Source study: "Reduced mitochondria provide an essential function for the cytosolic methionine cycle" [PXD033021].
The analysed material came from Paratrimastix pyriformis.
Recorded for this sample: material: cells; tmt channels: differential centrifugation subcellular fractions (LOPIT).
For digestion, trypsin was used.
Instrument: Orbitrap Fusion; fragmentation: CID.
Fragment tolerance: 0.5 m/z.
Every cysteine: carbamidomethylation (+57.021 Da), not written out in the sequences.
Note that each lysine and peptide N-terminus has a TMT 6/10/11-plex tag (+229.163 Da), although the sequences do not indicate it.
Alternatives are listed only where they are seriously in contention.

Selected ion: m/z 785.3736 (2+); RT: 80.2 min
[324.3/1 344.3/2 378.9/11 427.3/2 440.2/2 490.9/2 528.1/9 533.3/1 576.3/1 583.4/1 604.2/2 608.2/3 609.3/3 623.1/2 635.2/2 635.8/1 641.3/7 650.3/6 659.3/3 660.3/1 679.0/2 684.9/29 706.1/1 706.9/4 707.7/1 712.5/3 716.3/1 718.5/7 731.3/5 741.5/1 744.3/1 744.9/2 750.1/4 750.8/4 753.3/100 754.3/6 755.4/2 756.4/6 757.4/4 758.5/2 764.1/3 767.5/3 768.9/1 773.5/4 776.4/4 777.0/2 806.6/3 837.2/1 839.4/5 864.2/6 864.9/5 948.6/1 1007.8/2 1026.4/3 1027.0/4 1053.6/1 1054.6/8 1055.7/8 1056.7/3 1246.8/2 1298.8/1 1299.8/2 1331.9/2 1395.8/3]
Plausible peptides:
* NM(+15.99)MAASAMLNDR | uncertain
* NMM(+15.99)AASAMLNDR | outside chance
The fragments leave the site open.
Protein match: Long chain acyl-CoA synthetase 7 (PAPYR_3530, A0ABQ8UMS4)
Organism: Paratrimastix pyriformis
Neutral mass: 1568.733 Da
Assigned peaks (top candidate): 604.2 b(3)-H2O; 776.4 precursor-H2O^2+; 806.6 y(7); 1395.8 b(11)